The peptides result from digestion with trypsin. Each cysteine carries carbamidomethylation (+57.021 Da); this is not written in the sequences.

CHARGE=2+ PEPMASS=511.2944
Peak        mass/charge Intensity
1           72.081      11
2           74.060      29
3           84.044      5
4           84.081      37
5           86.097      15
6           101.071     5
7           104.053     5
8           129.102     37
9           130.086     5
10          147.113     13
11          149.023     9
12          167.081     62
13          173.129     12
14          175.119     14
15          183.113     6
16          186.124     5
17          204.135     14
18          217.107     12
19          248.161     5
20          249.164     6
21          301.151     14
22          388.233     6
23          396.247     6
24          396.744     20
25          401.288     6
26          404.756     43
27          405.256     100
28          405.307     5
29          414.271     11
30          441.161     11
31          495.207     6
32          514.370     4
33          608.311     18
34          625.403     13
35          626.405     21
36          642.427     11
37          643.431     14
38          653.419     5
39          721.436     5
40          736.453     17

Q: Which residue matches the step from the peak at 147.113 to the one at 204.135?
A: Peak-to-peak difference 57.022; matches glycine (G), residue mass 57.021.

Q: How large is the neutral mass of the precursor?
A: Result 1020.574 Da; calc: (m/z − 1.00728) × 2.

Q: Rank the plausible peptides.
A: KGN(deam)VHAPIGK
Probability correct: 95%
Other candidates: -

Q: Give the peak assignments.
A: 72.081: V immonium, 84.081: K-NH3 immonium, 86.097: L/I immonium, 129.102: y1-H2O, 130.086: y1-NH3, 147.113: y1, 186.124: b2, 204.135: y2, 301.151: b3, 414.271: y4, 608.311: b6, 721.436: y7

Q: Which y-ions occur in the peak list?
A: y1, y2, y4 and y7.